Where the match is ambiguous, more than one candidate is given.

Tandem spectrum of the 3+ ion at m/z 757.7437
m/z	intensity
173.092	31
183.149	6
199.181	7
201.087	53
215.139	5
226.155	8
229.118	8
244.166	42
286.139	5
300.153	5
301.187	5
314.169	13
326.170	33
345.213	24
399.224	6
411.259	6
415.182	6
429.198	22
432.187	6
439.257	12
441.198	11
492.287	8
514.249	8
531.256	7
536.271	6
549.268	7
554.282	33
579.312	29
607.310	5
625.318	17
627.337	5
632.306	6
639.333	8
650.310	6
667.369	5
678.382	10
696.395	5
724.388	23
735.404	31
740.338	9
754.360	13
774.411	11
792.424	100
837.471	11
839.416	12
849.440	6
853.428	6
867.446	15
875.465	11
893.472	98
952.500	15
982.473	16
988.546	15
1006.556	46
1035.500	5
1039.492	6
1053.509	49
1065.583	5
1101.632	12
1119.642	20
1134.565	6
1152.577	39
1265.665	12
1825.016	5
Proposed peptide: AELDPLDIDAVLLTGGVSFTPK
Est. probability: 0.99
Elemental formula: C103H167N23O34
Monoisotopic mass: 2270.2046 Da
Cleavages seen: 17 of 21
Protein match: Ribosome-associated complex subunit SSZ1 (SSZ1, P38788)
Position in protein: 323-344
Protein's organism: Saccharomyces cerevisiae
Precursor neutral mass: 2270.209 Da
Peak labels:
173.092	31	a2
183.149	6	unassigned
199.181	7	unassigned
201.087	53	b2
215.139	5	LT internal
226.155	8	y2-H2O
229.118	8	LD internal
244.166	42	y2
286.139	5	DAV internal
300.153	5	IDA internal
301.187	5	unassigned
314.169	13	b3
326.170	33	LDP internal
345.213	24	y3
399.224	6	IDAV internal
411.259	6	unassigned
415.182	6	DIDA internal
429.198	22	b4
432.187	6	unassigned
439.257	12	LDPL internal
441.198	11	DPLD internal
492.287	8	unassigned
514.249	8	unassigned
531.256	7	unassigned
536.271	6	unassigned
549.268	7	unassigned
554.282	33	PLDID internal
579.312	29	y5
607.310	5	unassigned
625.318	17	PLDIDA internal
627.337	5	unassigned
632.306	6	unassigned
639.333	8	b6
650.310	6	unassigned
667.369	5	unassigned
678.382	10	y6
696.395	5	unassigned
724.388	23	unassigned
735.404	31	y7
740.338	9	unassigned
754.360	13	b7
774.411	11	y8-H2O
792.424	100	y8
837.471	11	unassigned
839.416	12	unassigned
849.440	6	b8-H2O
853.428	6	unassigned
867.446	15	b8
875.465	11	y9-H2O
893.472	98	y9
952.500	15	unassigned
982.473	16	b9
988.546	15	y10-H2O
1006.556	46	y10
1035.500	5	b10-H2O
1039.492	6	unassigned
1053.509	49	b10
1065.583	5	unassigned
1101.632	12	y11-H2O
1119.642	20	y11
1134.565	6	b11-H2O
1152.577	39	b11
1265.665	12	b12
1825.016	5	y18-H2O

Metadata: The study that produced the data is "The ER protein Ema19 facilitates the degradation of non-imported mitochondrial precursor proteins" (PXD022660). The study covers Chlamydomonas reinhardtii and Saccharomyces cerevisiae. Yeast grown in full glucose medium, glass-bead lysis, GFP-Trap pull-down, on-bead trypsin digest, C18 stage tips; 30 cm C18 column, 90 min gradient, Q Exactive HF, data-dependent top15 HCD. Sample conditions: material: cell lysate; medium: full medium with 2% glucose; extract: GFP-Trap co-immunoprecipitation, on-bead tryptic digest. Digestion was done with trypsin. Acquired on Q Exactive HF. Peaks come from MaxQuant's processed lists, in which most multiply charged fragments are given as 1+.